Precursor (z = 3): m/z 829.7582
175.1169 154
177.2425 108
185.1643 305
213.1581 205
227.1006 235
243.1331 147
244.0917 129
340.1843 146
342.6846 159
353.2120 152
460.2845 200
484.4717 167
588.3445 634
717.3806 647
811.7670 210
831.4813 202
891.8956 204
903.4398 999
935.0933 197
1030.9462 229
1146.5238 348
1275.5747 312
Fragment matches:
175.12 y1+
460.28 y4+
588.34 y6+
717.38 y7+
903.44 y9+
1146.52 y11+
1275.57 y12+
213.16 b2+
353.21 b4-H2O+
185.16 a2+
227.10 internal PE
243.13 internal EL
244.09 internal DQ
340.18 internal PEL
First choice: VLSAPELLEFLEDQGEEGATLAR [probable]
Elemental formula: C109H175N27O39
Precursor error: -0.5 ppm
Share of listed intensity explained: 76%
Bond coverage: 8 of 22
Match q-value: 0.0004
Observed mass: 2486.253 Da
Order not shown by the fragments: V1-L2, S3-L11, D13-Q14, G15-E16, G18-A19, T20-A22

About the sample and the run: The sample was obtained from Homo sapiens. Proteins were proteolysed with trypsin. Data were collected on Q Exactive. Charge deconvolution was applied to those fragments whose charge was readable.